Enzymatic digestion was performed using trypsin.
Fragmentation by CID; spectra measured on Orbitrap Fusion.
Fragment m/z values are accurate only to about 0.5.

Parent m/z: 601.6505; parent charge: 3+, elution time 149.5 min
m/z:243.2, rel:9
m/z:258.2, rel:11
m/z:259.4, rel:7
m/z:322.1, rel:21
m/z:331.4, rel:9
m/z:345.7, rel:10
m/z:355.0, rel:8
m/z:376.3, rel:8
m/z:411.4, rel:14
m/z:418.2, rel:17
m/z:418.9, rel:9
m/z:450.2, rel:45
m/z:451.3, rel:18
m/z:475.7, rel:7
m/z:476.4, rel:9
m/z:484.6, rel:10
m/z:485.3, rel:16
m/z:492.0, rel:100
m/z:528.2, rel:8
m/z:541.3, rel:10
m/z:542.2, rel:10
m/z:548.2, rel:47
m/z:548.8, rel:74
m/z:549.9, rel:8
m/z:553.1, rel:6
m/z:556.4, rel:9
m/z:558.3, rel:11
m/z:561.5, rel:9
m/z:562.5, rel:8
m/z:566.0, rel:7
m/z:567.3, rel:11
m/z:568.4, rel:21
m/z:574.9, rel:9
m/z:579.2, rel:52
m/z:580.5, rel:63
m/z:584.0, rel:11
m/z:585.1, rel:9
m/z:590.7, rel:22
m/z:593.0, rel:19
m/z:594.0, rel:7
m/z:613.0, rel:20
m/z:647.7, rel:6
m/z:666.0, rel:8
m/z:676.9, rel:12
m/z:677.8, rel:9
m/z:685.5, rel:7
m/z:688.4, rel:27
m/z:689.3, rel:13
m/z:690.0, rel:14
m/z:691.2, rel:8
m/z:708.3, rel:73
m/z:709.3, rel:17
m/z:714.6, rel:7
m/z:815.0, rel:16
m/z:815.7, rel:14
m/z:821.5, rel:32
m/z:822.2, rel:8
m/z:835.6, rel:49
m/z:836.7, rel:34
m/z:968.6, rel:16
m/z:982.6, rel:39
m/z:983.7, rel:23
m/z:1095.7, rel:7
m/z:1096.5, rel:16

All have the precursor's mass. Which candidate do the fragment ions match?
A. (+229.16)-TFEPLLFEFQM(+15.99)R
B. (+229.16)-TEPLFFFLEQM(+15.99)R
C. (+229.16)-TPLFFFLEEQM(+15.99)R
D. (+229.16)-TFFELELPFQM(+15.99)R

Chosen: C ((+229.16)-TPLFFFLEEQM(+15.99)R).

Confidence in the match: very strong, 99%
Annotated peaks: 492.0 (b(6) 2+); 708.3 (y(5)); 579.2 (y(4)); 835.6 (b(5)); 548.2 (b(7) 2+); 450.2 (y(3)); 982.6 (b(6)); 821.5 (y(6)); 688.4 (b(4) or y(10) 2+); 983.7 (b(6) 13C); 322.1 (y(2)); 613.0 (b(8) 2+); 451.3 (y(3) 13C); 709.3 (y(5) 13C); 968.6 (y(7)); 815.0 (b(11) 2+); 411.4 (y(6) 2+); 558.3 (y(8) 2+); 484.6 (y(7) 2+); 541.3 (b(3)); 331.4 (b(1)); 355.0 (y(5) 2+); 475.7 (y(7)-H2O 2+); 1095.7 (b(7))